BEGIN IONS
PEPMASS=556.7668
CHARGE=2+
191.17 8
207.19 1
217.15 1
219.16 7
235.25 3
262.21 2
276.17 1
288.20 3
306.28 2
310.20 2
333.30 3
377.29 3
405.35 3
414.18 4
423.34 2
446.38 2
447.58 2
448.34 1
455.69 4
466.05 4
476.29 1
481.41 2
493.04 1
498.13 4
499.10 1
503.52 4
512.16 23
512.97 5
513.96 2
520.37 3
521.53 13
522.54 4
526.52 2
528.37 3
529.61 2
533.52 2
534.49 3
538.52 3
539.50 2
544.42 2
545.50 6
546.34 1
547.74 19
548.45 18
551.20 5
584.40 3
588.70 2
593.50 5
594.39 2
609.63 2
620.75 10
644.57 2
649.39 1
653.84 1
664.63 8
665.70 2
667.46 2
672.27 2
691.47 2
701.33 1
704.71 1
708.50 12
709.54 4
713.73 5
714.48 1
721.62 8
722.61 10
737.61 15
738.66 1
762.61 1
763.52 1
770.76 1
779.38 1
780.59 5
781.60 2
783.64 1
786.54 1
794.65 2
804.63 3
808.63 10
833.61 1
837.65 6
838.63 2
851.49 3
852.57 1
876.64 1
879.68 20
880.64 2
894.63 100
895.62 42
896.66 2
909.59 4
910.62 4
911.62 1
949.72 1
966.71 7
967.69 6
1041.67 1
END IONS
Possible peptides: {"AFGEDFLADK": "high"}
Chemical formula: C51H73N11O17
Monoisotopic mass: 1111.5186 Da
Bonds covered: 9 of 9
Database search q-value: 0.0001
Assigned peaks: 219.16 = b2 | 333.30 = y3 | 377.29 = a4 | 405.35 = b4 | 446.38 = y4 | 520.37 = b5 | 521.53 = y9++ | 547.74 = parent-H2O++ | 593.50 = y5 | 594.39 = y5 isotope | 708.50 = y6 | 709.54 = y6 isotope | 780.59 = b7 | 781.60 = b7 isotope | 837.65 = y7 | 838.63 = y7 isotope | 851.49 = b8 | 852.57 = b8 isotope | 894.63 = y8 | 895.62 = y8 isotope | 966.71 = b9

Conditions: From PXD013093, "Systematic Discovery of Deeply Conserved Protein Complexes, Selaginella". Species: Selaginella moellendorffii. Cleavage enzyme: trypsin. Measurements were performed with Orbitrap Fusion Lumos as the instrument. Fragment tolerance: 0.5 m/z.